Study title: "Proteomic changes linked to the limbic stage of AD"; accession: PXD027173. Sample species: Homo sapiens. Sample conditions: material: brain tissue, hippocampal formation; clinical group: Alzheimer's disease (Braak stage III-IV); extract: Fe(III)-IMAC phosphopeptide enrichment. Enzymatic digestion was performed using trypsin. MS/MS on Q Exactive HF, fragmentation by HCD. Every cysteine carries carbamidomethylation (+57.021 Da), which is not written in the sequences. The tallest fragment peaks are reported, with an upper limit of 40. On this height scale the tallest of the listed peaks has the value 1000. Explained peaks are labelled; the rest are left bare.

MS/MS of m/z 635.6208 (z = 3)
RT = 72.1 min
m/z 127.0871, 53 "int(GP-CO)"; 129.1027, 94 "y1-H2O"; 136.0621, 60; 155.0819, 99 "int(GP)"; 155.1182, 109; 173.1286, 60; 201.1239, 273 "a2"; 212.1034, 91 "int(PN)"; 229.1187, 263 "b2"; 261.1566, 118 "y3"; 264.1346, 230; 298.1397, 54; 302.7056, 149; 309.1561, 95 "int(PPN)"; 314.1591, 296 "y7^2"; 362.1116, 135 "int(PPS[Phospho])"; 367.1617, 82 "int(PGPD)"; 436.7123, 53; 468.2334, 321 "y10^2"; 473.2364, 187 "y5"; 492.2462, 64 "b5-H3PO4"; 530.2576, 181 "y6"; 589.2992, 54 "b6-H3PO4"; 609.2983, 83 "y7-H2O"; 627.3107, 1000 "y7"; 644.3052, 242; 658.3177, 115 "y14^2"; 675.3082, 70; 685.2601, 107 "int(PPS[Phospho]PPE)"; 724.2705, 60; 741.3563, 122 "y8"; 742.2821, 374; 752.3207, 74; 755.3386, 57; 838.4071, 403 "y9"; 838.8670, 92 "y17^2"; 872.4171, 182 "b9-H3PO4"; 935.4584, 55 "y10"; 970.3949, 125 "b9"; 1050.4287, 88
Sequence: VEPPS[Phospho]PPEGPPNPGPDGGK - almost certain, 99%
Chemical formula: C80H122N21O31P
Theoretical neutral mass: 1903.8353 Da
Error: +2.8 ppm
Intensity explained: 74%